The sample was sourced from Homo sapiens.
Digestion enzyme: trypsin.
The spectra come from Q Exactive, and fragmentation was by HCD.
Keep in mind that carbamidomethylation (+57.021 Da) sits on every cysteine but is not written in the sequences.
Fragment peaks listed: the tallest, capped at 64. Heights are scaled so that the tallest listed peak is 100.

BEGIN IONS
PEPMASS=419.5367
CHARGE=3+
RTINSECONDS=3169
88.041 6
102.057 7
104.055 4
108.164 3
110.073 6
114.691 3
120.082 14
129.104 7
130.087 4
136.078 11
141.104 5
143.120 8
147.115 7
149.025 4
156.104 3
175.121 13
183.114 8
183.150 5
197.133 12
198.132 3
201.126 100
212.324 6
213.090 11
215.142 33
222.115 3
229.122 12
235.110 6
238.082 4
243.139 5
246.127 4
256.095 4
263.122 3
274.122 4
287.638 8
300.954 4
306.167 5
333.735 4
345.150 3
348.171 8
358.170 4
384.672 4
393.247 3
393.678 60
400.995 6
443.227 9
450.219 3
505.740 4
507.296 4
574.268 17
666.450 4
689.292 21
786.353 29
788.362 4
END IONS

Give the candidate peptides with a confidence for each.
DLELPDMHMR (99%)

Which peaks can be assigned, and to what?
88.04: a1+; 102.06: immonium E; 104.06: immonium M; 110.07: immonium H; 175.12: y1+; 201.13: a2+; 213.09: PD internal; 215.14: LE-CO internal; 222.12: y3++; 229.12: b2+; 243.14: LE internal; 287.64: y4++; 306.17: y2+; 345.15: y5++; 358.17: b3+; 384.67: y6-H2O++; 393.68: y6++; 443.23: y3+; 450.22: y7++; 505.74: y8-H2O++; 574.27: y4+; 689.29: y5+; 786.35: y6+